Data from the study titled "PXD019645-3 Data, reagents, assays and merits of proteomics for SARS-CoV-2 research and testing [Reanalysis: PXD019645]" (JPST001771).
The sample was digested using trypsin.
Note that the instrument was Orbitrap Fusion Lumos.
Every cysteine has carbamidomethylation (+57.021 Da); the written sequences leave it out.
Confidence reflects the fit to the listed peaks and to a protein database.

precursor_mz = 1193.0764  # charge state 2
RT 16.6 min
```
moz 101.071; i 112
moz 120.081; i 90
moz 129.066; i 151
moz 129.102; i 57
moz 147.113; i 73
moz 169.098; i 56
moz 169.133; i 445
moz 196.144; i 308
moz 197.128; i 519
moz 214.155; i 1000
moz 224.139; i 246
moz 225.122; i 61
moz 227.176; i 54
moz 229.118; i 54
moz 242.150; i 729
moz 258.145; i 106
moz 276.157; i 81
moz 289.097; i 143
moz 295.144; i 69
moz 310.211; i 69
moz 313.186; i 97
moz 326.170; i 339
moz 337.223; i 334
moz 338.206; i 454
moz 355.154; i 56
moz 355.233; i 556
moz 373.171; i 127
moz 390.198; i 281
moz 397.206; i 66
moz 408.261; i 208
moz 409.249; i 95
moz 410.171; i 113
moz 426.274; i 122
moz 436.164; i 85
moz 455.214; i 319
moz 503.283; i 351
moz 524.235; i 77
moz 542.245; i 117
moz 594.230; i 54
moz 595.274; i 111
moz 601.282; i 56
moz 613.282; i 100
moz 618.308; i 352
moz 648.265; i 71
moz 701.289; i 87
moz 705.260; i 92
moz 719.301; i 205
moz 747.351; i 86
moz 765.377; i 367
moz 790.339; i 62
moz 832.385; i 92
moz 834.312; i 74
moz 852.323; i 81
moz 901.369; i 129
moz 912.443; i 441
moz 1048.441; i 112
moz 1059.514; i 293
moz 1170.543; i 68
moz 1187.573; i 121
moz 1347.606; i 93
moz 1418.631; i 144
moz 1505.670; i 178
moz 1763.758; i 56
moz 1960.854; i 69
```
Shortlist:
#1 QILAPVEESACQFFFDLNEK - 0.99
Modifications: only the fixed ones
Formula: C108H161N25O34S
Error: +1.0 ppm
Cleavages seen: 16 of 19
Measured neutral mass: 2384.138 Da
Residues the ladder does not order: Q1-I2, P5-V6
Marked peaks: 101.07 (a1), 120.08 (imm F), 129.10 (y1-H2O), 147.11 (y1), 169.10 (int AP), 169.13 (int PV-CO), 197.13 (int PV), 214.16 (a2), 224.14 (b2-H2O), 225.12 (b2-NH3), 227.18 (int IL), 229.12 (int VE), 242.15 (b2), 258.15 (y2-H2O), 276.16 (y2), 289.10 (int CQ), 295.14 (int FF), 326.17 (int PVE), 337.22 (b3-H2O), 338.21 (b3-NH3), 355.23 (b3), 373.17 (y3-NH3), 390.20 (y3), 397.21 (int APVE), 408.26 (b4-H2O), 409.25 (b4-NH3), 410.17 (int FFD), 426.27 (b4), 436.16 (int CQF), 455.21 (int PVEE), 503.28 (y4), 542.25 (int PVEES), 601.28 (y5-NH3), 613.28 (int PVEESA), 618.31 (y5), 765.38 (y6), 912.44 (y7), 1059.51 (y8), 1170.54 (y9-NH3), 1187.57 (y9), 1347.61 (y10), 1418.63 (y11), 1505.67 (y12), 1763.76 (y14)